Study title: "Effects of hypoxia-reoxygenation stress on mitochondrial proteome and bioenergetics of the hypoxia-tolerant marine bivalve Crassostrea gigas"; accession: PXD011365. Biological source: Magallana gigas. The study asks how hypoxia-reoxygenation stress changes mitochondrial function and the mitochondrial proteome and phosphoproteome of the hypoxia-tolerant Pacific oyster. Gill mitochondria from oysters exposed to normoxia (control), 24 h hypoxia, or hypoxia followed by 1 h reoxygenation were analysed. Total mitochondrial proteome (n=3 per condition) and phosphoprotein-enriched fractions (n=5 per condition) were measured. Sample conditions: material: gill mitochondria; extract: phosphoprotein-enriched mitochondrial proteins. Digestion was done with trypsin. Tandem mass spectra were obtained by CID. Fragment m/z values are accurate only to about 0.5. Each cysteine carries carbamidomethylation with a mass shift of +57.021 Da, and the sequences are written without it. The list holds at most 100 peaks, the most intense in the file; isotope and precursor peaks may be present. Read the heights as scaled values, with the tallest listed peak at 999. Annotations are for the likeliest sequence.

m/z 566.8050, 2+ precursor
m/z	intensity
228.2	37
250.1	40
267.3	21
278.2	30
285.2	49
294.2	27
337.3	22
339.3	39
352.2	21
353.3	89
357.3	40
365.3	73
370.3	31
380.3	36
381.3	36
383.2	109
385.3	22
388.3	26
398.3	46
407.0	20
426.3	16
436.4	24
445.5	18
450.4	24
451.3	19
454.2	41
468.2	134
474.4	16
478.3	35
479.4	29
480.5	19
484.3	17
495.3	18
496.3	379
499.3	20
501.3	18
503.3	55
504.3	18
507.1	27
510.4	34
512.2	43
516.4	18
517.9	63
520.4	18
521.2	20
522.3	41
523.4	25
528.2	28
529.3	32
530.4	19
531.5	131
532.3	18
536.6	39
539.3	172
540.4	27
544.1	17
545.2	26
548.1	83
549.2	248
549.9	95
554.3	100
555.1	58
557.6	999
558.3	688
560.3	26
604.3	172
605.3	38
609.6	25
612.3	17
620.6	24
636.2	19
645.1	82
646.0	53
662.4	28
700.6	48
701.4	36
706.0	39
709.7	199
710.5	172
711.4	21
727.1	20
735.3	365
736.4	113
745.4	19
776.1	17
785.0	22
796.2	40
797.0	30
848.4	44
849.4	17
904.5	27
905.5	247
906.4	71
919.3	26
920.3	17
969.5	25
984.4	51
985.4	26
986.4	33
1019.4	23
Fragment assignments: 557.6 [precursor-H2O++]; 735.3 [y6]; 905.5 [y8]; 604.3 [y5]; 736.4 [y6 13C]; 906.4 [y8 13C]; 503.3 [y4]; 285.2 [b3]; 398.3 [b4]; 848.4 [y7]; 512.2 [b5-NH3]; 605.3 [y5 13C]; 228.2 [b2]; 380.3 [b4-H2O]; 986.4 [b9]; 529.3 [b5]; 388.3 [y3]; 969.5 [b9-NH3]; 1019.4 [y9]; 267.3 [b3-H2O]; 504.3 [y4 13C]; 849.4 [y7 13C]
Match: INGLMTDIQK
Assignment confidence: 0.99
PTMs: none | Precursor error: -0.3 ppm | Share of listed intensity explained: 36% | Backbone bonds with an ion: 8 of 9 | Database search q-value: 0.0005 | Measured neutral mass: 1131.595 Da | Residues the ladder does not order: I8-Q9